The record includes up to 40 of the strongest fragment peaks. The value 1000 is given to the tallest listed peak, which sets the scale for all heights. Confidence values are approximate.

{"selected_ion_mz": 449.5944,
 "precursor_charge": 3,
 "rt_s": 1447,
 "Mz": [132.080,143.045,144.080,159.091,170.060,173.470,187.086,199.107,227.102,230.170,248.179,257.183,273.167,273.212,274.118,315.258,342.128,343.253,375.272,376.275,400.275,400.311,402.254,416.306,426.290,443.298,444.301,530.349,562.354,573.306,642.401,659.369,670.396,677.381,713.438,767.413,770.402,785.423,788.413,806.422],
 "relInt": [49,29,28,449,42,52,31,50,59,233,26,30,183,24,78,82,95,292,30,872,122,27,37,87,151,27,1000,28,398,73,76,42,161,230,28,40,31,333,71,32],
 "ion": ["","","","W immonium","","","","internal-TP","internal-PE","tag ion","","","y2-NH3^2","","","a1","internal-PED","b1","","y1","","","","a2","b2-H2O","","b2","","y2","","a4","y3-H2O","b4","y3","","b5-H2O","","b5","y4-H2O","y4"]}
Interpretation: (+229.16)-LTPEDWK(+229.16)
Match confidence: near certain, 99%
Alternative assignments: none found
Elemental formula: C57[13C]8H101N11[15N]2O17; Theoretical neutral mass: 1345.7647 Da; Mass error: -2.5 ppm; Explained intensity: 86%; Cleavages seen: 6 of 6; From protein: Triosephosphate isomerase (CTHT_0025650, G0S613); Organism: Chaetomium thermophilum; Measured neutral mass: 1345.761 Da

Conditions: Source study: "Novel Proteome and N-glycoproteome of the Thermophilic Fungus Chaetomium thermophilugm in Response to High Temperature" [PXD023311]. The sample was sourced from Thermochaetoides thermophila. Recorded for this sample: strain: CGMCC 3.17990; material: mycelium; medium: CCM medium; time: 3 days growth; temperature: 30, 50 and 55 °C mixed in one TMT set; fraction: 2. Proteolysis was carried out with trypsin. Recorded with HCD fragmentation (instrument: Q Exactive Plus).